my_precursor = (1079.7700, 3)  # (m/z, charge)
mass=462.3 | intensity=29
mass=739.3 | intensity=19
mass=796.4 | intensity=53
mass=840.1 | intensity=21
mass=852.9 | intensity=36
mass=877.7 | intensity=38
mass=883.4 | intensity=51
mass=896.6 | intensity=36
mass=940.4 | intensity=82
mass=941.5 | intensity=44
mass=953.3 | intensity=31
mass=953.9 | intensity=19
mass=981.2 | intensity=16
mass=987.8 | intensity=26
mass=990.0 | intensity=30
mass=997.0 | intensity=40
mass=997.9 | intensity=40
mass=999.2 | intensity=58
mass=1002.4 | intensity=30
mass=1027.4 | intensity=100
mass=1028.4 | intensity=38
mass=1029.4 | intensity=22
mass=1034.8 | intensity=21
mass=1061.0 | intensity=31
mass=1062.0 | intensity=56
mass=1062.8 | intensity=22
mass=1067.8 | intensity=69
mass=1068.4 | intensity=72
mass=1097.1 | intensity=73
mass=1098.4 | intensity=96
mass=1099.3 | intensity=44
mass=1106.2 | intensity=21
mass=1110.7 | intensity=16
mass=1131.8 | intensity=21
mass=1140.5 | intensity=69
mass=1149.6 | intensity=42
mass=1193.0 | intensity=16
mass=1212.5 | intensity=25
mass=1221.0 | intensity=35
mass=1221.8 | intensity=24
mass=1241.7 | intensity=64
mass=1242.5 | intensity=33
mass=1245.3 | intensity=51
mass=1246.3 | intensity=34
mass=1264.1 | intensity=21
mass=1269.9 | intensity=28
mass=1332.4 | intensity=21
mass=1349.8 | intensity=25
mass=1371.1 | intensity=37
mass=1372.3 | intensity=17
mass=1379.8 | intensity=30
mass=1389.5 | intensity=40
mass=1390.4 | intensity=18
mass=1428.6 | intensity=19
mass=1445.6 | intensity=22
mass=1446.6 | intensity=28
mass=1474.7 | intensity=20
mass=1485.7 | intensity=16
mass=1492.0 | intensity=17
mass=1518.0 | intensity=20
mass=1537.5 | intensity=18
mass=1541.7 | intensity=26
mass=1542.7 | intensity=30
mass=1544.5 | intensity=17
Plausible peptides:
- GGSGGSHGGGSGFGGESGGSYGGGEE[Methyl]ASGSGGGYGGGSGK 0.70
- GGSGGSHGGGSGFGGESGGSYGGGE[Methyl]EASGSGGGYGGGSGK 0.20
Protein match: Keratin, type I cytoskeletal 9 (KRT9, P35527) | Position in protein: 580-619 | Taxon: Homo sapiens | Precursor neutral mass: 3236.288 Da
Fragment assignments (top candidate):
462.3  y6
739.3  y9
796.4  y10
883.4  y11
940.4  y12
1027.4  y13
1098.4  y14
1241.7  y15
1541.7  y19
852.9  y20^2
896.6  y21^2
953.3  y23^2
997.0  y24^2
1264.1  y30^2
1349.8  y33^2
1061.0  y39^3
1002.4  b13
1245.3  b16
1332.4  b17
1389.5  b18
1446.6  b19
877.7  b22^2
999.2  b25^2
1106.2  b27^2
1149.6  b28^2
1445.6  b36^2
1518.0  b38^2
1428.6  b19-H2O
840.1  b21-H2O^2
1097.1  b27-H2O^2
1379.8  b34-H2O^2
941.5  y12 iso1
1028.4  y13 iso1
1099.3  y14 iso1
1246.3  b16 iso1
1390.4  b18 iso1
1542.7  y19 iso1

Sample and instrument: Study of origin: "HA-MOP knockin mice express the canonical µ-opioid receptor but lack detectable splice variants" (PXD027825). Material from Mus musculus was analysed. Sample details: material: brain HA immunoprecipitate, HA-MOP gel band; genotype: HA-MOP knock-in (HA-tagged Oprm1); treatment: fentanyl; dose: 300 µg/kg i.p; time: 15 min; extract: anti-HA immunoprecipitation, in-gel tryptic digest. Proteins were cut into peptides with trypsin. Recorded with CID fragmentation (instrument: LTQ Orbitrap Velos). Fragment m/z values are accurate only to about 0.5.